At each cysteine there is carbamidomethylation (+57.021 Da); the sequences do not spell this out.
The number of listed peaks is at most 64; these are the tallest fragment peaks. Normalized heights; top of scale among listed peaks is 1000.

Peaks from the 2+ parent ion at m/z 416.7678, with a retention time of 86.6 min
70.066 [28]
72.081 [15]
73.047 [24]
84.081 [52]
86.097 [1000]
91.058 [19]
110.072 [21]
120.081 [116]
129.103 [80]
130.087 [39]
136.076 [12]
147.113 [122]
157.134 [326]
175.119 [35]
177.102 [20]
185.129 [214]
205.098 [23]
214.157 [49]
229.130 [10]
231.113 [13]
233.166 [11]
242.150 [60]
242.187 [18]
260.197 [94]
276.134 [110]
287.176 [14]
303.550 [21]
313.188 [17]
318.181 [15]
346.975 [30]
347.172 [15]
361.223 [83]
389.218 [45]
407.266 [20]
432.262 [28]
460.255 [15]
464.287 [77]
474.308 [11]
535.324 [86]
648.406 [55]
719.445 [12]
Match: LALAGFLK [secure]
PTMs: none
Formula: C41H69N9O9
Calculated mass: 831.5218 Da
Precursor mass error: -0.9 ppm
Share of listed intensity explained: 85%
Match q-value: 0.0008
Peak assignments: 84.081 imm. K-NH3; 86.097 imm. L/I; 120.081 imm. F; 129.103 y1-H2O; 130.087 y1-NH3; 147.113 y1; 157.134 a2; 177.102 internal GF-CO; 185.129 b2; 205.098 internal GF; 242.150 internal LAG; 242.187 y2-H2O; 260.197 y2; 276.134 internal AGF; 313.188 internal ALAG; 318.181 internal GFL; 389.218 internal LAGF; 407.266 y3; 464.287 y4; 535.324 y5; 648.406 y6; 719.445 y7

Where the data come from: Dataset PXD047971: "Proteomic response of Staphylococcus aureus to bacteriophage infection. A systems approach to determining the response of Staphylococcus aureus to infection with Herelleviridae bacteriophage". Organism of origin: Staphylococcus aureus. Cells were lysed with lysostaphin and deoxycholate, reduced with TCEP, alkylated with chloroacetamide, precipitated with chloroform-methanol, digested with trypsin and desalted on C18. Analysis was by nanoLC reversed-phase C18 on a Q Exactive HF-X with nano-ESI. Recorded for this sample: strain: SA191REV (sequence type 239); material: cells; medium: LB. The protein sample was treated with trypsin for digestion.